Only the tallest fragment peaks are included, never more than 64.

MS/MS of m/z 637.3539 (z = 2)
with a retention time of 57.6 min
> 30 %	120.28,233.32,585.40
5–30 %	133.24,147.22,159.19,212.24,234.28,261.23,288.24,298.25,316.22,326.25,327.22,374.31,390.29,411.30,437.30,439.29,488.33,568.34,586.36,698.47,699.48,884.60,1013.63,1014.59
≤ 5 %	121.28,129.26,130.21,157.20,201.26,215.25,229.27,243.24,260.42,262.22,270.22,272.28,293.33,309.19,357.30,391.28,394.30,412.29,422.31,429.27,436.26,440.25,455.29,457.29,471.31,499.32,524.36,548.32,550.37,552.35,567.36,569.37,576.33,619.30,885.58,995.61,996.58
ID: FIEWIPNNIK
Estimated confidence: confident
PTMs: none; Theoretical neutral mass: 1272.6867 Da; Cleavages seen: 8 of 9; Protein: Tubulin beta chain (TB927.1.2330, Q4GYY6); Protein positions: 341-350; Protein's organism: Trypanosoma brucei; Measured neutral mass: 1272.693 Da; Residues the ladder does not order: F1-I2
Ion assignments: 147.22 y1, 374.31 y3, 488.33 y4, 585.40 y5, 293.33 y5++, 698.47 y6, 884.60 y7, 1013.63 y8, 261.23 b2, 390.29 b3, 576.33 b4, 1014.59 b8, 129.26 y1-H2O, 130.21 y1-NH3, 357.30 y3-NH3, 471.31 y4-NH3, 567.36 y5-H2O, 568.34 y5-NH3, 995.61 y8-H2O, 233.32 a2, 548.32 a4, 159.19 imm. W, 391.28 b3 13C, 569.37 y5-NH3 13C, 586.36 y5 13C, 699.48 y6 13C, 885.58 y7 13C

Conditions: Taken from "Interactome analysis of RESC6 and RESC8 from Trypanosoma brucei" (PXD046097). The analysed material came from Trypanosoma brucei. The sample: strain: procyclic form 29-13; material: mitochondrial extract; extract: streptavidin pulldown of biotinylated proteins; genotype: parental (no TurboID). Protein digestion was performed with trypsin. Peptides were fragmented with HCD and the spectra were recorded on Orbitrap Fusion Lumos. Fragments were measured at unit resolution, so match them within 0.5 m/z.